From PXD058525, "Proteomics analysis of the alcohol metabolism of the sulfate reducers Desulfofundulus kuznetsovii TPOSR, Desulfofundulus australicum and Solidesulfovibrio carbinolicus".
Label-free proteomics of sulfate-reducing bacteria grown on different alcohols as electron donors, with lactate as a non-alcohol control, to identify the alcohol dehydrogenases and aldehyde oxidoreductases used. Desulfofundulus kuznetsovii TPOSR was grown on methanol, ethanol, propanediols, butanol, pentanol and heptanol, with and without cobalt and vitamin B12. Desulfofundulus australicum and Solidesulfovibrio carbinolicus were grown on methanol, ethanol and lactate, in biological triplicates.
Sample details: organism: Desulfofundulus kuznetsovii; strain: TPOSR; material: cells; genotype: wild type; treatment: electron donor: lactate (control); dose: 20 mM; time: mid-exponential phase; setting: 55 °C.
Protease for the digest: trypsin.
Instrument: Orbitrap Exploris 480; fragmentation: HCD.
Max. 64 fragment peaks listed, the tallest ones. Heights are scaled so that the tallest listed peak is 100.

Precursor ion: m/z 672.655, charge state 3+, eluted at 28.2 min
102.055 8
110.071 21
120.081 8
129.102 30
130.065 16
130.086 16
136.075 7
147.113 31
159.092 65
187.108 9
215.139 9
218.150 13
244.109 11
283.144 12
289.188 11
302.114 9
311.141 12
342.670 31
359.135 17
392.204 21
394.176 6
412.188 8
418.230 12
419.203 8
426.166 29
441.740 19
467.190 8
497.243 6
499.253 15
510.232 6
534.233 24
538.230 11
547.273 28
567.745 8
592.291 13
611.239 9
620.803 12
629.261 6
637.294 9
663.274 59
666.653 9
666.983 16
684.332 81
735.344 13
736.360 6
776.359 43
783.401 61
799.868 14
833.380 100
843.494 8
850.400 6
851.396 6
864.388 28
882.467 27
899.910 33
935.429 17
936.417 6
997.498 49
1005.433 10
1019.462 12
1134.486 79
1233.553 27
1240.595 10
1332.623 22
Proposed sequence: RFDDELGWDVVHEEAAK
Assignment confidence: very strong
Mods: none
Formula: C89H130N24O30
Theoretical neutral mass: 2014.9385 Da
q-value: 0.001
From protein: Flavorubredoxin (SAMN02745219_01640, A0A1M6G5M6)
Measured neutral mass: 2014.943 Da
Labelled peaks: {"147.113": "y1", "218.150": "y2", "289.188": "y3", "418.230": "y4", "547.273": "y5", "684.332": "y6", "342.670": "y6^2", "783.401": "y7", "392.204": "y7^2", "882.467": "y8", "441.740": "y8^2", "997.498": "y9", "499.253": "y9^2", "592.291": "y10^2", "1240.595": "y11", "620.803": "y11^2", "419.203": "b3", "534.233": "b4", "663.274": "b5", "776.359": "b6", "833.380": "b7", "1019.462": "b8", "510.232": "b8^2", "1134.486": "b9", "567.745": "b9^2", "1233.553": "b10", "1332.623": "b11", "735.344": "b12^2", "799.868": "b13^2", "864.388": "b14^2", "899.910": "b15^2", "935.429": "b16^2", "129.102": "y1-18", "130.086": "y1-17", "666.653": "prec-18^3", "666.983": "prec-17^3", "244.109": "GW internal", "302.114": "WD internal", "359.135": "GWD internal", "467.190": "HEEA internal", "102.055": "immonium E", "110.071": "immonium H", "120.081": "immonium F", "159.092": "immonium W"}